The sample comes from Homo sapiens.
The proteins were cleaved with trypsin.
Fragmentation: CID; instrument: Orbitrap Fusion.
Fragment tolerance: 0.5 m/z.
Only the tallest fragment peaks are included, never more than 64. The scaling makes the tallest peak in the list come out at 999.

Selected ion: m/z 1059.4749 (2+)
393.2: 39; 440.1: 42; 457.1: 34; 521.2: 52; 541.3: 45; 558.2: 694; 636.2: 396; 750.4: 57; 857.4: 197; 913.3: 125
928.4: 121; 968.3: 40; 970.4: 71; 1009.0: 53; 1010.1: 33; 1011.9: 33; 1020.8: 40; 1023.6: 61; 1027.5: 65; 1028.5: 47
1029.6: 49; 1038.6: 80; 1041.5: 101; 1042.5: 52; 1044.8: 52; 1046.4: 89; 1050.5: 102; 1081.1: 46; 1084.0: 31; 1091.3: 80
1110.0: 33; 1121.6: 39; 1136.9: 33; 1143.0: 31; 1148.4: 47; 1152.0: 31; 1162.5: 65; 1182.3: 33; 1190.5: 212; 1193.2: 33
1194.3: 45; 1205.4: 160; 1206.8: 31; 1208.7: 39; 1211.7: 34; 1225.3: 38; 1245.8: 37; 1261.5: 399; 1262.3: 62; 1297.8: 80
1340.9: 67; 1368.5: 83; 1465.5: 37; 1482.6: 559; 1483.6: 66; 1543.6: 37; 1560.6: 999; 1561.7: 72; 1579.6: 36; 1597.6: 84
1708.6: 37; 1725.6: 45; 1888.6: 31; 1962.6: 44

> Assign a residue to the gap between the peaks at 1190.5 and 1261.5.
The match is alanine (A): gap 71.0, residue mass 71.0.

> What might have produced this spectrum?
[TMT6plex]-YQDNYGGYAPSDGYYR
Probability: 0.99
Also possible: none

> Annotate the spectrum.
558.2 is y4, 857.4 is y7, 928.4 is y8, 1091.3 is y9, 1148.4 is y10, 1205.4 is y11, 1368.5 is y12, 1482.6 is y13, 1597.6 is y14, 1725.6 is y15, 393.2 is b1, 521.2 is b2, 636.2 is b3, 750.4 is b4, 913.3 is b5, 970.4 is b6, 1027.5 is b7, 1190.5 is b8, 1261.5 is b9, 1560.6 is b12, 1465.5 is y13-NH3, 1579.6 is y14-H2O, 1708.6 is y15-NH3, 1543.6 is b12-NH3, 1162.5 is a8, 1050.5 is precursor-H2O^2+, 1028.5 is b7 isotope, 1483.6 is y13 isotope, 1561.7 is b12 isotope

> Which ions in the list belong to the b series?
b1, b2, b3, b4, b5, b6, b7, b8, b9 and b12.

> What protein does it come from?
Synaptic vesicle glycoprotein 2B (SV2B, Q7L1I2), residues 6 to 21.

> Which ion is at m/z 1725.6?
Ion y15 is the peak at m/z 1725.6: the last 15 residues (QDNYGGYAPSDGYYR), charge 1+.

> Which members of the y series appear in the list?
y4, y7, y8, y9, y10, y11, y12, y13, y14 and y15.